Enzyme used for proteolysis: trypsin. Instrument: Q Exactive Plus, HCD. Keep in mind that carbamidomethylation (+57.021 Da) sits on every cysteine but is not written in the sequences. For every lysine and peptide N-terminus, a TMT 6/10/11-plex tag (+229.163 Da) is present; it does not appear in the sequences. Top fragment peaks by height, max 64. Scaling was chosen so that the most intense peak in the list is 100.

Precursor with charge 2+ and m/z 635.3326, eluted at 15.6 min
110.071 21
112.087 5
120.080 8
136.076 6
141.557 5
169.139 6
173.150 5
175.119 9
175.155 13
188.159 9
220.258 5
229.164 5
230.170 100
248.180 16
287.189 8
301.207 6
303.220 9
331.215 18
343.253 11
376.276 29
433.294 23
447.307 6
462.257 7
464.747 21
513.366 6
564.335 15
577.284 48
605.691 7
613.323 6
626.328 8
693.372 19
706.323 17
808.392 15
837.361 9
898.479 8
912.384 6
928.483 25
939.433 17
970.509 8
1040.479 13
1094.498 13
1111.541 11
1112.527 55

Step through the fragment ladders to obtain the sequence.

With a charge of 2+, the precursor at m/z 635.3326 amounts to 1268.651 Da as a neutral molecule.

y ions read from the C-terminal end; the starting point is water plus a proton (19.018):
y1 376.276: +357.258 = K(+229.16)
y2 433.294: +57.018 = G
y3 564.335: +131.041 = M
y4 693.372: +129.037 = E
y5 808.392: +115.020 = D
y6 939.433: +131.041 = M
How far from the last y ion to MH+? 330.22 = T with the terminal +229.16

Series: b; read from: N-terminus; start: a proton (1.007):
b1 331.215: +330.208 = T with the terminal +229.16
b2 462.257: +131.042 = M
b3 577.284: +115.027 = D
b4 706.323: +129.039 = E
b5 837.361: +131.038 = M
Interval from the last b ion to the full peptide (MH+ less H2O): 414.29 = a gap that could be G + K(+229.16)

The matched peptide is TMDEMGK, calculated mass 1268.651 Da.

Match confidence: confident, 99%
Labelled peaks: 376.276 (y_1+), 433.294 (y_2+), 564.335 (y_3+), 693.372 (y_4+), 808.392 (y_5+), 939.433 (y_6+), 331.215 (b_1+), 462.257 (b_2+), 577.284 (b_3+), 706.323 (b_4+), 837.361 (b_5+), 303.220 (a_1+), 626.328 (parent-H2O++), 230.170 (cleaved tag)